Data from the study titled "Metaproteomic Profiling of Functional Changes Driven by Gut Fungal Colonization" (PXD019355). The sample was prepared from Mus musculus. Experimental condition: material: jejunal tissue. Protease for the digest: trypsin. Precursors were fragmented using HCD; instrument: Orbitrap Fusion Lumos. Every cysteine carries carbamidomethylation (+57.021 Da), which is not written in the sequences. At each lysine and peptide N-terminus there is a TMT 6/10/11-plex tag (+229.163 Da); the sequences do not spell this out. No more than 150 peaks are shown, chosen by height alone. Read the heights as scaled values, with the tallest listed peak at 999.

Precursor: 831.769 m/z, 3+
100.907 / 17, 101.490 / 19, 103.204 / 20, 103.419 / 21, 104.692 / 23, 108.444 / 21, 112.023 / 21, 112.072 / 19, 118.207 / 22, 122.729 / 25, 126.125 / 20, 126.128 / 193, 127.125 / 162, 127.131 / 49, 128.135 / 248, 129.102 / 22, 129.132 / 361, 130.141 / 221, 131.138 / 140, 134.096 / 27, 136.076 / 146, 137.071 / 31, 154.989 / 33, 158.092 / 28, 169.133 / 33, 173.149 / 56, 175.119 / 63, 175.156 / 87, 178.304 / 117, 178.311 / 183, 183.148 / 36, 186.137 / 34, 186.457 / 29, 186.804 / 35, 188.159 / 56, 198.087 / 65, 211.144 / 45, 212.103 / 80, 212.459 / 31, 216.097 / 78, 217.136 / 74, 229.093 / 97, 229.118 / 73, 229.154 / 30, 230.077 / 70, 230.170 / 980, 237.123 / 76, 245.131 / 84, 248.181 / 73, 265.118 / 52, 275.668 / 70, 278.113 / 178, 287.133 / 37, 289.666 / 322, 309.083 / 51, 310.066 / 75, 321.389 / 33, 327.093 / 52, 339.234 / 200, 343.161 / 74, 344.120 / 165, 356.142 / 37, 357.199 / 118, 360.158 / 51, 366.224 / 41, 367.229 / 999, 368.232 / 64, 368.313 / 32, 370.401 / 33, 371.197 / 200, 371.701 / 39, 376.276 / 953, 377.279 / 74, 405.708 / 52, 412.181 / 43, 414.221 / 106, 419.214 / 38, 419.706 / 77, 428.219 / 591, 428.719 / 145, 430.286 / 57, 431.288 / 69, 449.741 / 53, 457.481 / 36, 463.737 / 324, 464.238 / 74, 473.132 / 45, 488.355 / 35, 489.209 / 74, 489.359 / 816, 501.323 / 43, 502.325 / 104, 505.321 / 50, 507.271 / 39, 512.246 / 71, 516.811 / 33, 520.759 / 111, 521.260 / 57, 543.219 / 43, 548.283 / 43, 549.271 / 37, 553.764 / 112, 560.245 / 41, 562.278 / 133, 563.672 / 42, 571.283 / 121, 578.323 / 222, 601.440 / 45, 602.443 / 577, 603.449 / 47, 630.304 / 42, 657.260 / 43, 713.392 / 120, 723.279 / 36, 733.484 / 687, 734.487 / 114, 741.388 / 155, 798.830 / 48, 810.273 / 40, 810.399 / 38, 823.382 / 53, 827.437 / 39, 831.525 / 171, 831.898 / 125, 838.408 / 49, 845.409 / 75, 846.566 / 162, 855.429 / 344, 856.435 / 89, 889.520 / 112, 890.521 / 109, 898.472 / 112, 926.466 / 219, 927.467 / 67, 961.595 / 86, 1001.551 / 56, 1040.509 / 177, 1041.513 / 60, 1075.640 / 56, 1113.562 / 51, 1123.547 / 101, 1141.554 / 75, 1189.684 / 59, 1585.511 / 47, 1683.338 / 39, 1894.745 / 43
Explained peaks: 126.13 = tag reporter, 126.13 = tag reporter, 127.13 = tag reporter, 127.13 = tag reporter, 128.14 = tag reporter, 129.13 = tag reporter, 130.14 = tag reporter, 131.14 = tag reporter, 136.08 = Y immonium, 198.09 = NT-18 internal, 212.10 = PN internal, 216.10 = NT internal, 217.14 = IM-28 internal, 229.09 = NN internal, 229.12 = DI internal, 230.08 = ND internal, 230.17 = cleaved tag, 237.12 = TY-28 internal, 245.13 = IM internal, 265.12 = TY internal, 278.11 = NY internal, 287.13 = ANT internal, 289.67 = b3^2, 339.23 = a1, 343.16 = NDI internal, 344.12 = NND internal, 360.16 = DIM internal, 367.23 = b1, 368.23 = b1+i, 371.20 = b4^2, 371.70 = b4^2+i, 376.28 = y1, 377.28 = y1+i, 419.21 = b5-18^2, 419.71 = b5-17^2, 428.22 = b5^2, 428.72 = b5^2+i, 463.74 = b6^2, 464.24 = b6^2+i, 489.21 = PNYN internal, 489.36 = y2, 512.25 = b7-17^2, 520.76 = b7^2, 521.26 = b7^2+i, 560.25 = PNYNA internal, 562.28 = b8-18^2, 571.28 = b8^2, 578.32 = b3, 602.44 = y3, 603.45 = y3+i, 713.39 = a4, 733.48 = y4, 734.49 = y4+i, 741.39 = b4, 827.44 = a5, 838.41 = b5-17, 846.57 = y5, 855.43 = b5, 856.44 = b5+i, 898.47 = a6, 926.47 = b6, 927.47 = b6+i, 961.60 = y6, 1040.51 = b7, 1041.51 = b7+i, 1075.64 = y7, 1113.56 = a8, 1123.55 = b8-18, 1141.55 = b8, 1189.68 = y8
Proposed sequence: HPNYNANTYNNDIMLIK
How sure: very high, 99%
Close rivals: none close
Mods: only the fixed ones | Calculated mass: 2492.2888 Da | Species: Mus musculus